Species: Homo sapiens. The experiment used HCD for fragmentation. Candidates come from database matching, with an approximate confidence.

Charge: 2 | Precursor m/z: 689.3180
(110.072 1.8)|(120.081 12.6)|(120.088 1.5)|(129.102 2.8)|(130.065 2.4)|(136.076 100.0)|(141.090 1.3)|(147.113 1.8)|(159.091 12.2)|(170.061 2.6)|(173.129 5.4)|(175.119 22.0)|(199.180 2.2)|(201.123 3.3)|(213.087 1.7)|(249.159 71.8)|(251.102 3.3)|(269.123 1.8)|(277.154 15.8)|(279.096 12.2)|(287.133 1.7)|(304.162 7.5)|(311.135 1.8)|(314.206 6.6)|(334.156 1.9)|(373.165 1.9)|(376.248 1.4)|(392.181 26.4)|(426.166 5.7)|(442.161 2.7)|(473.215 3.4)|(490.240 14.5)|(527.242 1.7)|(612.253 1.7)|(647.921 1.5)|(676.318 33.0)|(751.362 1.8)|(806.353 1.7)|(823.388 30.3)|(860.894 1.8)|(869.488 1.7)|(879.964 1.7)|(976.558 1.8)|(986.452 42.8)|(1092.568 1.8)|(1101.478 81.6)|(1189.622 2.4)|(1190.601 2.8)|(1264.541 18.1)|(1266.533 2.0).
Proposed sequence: LYDYFWWER [99%]
Modified residues: none
Monoisotopic mass: 1376.6190 Da
Mass error: +1.8 ppm
Share of listed intensity explained: 89%
Protein's organism: Homo sapiens
Precursor neutral mass: 1376.621 Da
Annotation: 120.08 imm. F; 136.08 imm. Y; 159.09 imm. W; 175.12 y1; 249.16 a2; 251.10 int(YD-CO); 277.15 b2; 279.10 int(YD); 287.13 y2-NH3; 304.16 y2; 334.16 int(FW); 373.17 int(WW); 392.18 b3; 426.17 int(DYF); 442.16 int(YDY); 473.22 y3-NH3; 490.24 y3; 676.32 y4; 823.39 y5; 986.45 y6; 1101.48 y7; 1264.54 y8